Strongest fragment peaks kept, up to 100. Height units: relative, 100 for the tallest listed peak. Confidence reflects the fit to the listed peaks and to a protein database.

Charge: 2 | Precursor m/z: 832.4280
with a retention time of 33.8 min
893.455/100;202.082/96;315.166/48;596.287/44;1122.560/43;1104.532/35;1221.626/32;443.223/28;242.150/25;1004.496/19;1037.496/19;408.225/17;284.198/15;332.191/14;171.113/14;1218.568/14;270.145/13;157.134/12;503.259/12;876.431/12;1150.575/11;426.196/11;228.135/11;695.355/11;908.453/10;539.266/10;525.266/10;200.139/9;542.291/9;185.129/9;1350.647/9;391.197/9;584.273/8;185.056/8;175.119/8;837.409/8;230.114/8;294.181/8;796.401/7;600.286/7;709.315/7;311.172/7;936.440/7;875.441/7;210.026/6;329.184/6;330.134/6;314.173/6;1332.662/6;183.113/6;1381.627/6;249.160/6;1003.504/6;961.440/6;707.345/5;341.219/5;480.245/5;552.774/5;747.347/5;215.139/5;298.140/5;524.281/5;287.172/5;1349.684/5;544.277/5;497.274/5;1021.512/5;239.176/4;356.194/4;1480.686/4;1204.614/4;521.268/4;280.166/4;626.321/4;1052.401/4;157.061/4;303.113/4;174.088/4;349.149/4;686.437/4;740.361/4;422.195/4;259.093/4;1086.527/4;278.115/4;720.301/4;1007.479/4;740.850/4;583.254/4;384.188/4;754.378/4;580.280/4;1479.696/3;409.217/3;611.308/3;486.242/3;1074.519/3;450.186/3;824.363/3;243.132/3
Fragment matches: 294.181 -> y2 +FK, 408.225 -> y3 +N, 539.266 -> y4 +M, 596.287 -> y5 +G, 695.355 -> y6 +V, 796.401 -> y7 +T, 893.455 -> y8 +P, 1021.512 -> y9 +Q, 1122.560 -> y10 +T, 1221.626 -> y11 +V, 1349.684 -> y12 +Q, 202.082 -> b2 +SN, 315.166 -> b3 +L, 443.223 -> b4 +Q, 542.291 -> b5 +V, 391.197 -> y3-NH3, 875.441 -> y8-H2O, 876.431 -> y8-NH3, 1003.504 -> y9-H2O, 1004.496 -> y9-NH3, 552.774 -> y10-H2O^2, 1204.614 -> y11-NH3, 1332.662 -> y12-NH3, 185.056 -> b2-NH3, 298.140 -> b3-NH3, 426.196 -> b4-NH3, 524.281 -> b5-H2O, 525.266 -> b5-NH3, 626.321 -> b6-NH3, 754.378 -> b7-NH3, 174.088 -> a2, 287.172 -> a3, 200.139 -> int(NL-CO), 228.135 -> int(NL), 230.114 -> int(TQ), 242.150 -> int(LQ), 303.113 -> int(GMN), 311.172 -> int(QVT-H2O), 329.184 -> int(QVT), 341.219 -> int(LQV), 356.194 -> int(NLQ)
Rank 1: SNLQVTQPTVGMNFK, almost certain, 99%
Formula: C72H118N20O23S; Calculated mass: 1662.8399 Da; Share of listed intensity explained: 62%; Backbone bonds with an ion: 12 of 14; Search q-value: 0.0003; From protein: Small ribosomal subunit protein eS17 (RPS17, P08708); Protein positions: 115-129; Peptide ends: one end was not made by the enzyme

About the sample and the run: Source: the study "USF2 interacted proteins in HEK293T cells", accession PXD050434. The sample was taken from Homo sapiens. Conditions of this sample: strain: HEK293T; material: cells; genotype: overexpression of GFP-USF2; treatment: GFP-Trap pull-down (bait GFP-USF2); extract: GFP-Trap eluate. The sample was digested using trypsin. Acquisition details: instrument Orbitrap Exploris 240, fragmentation HCD.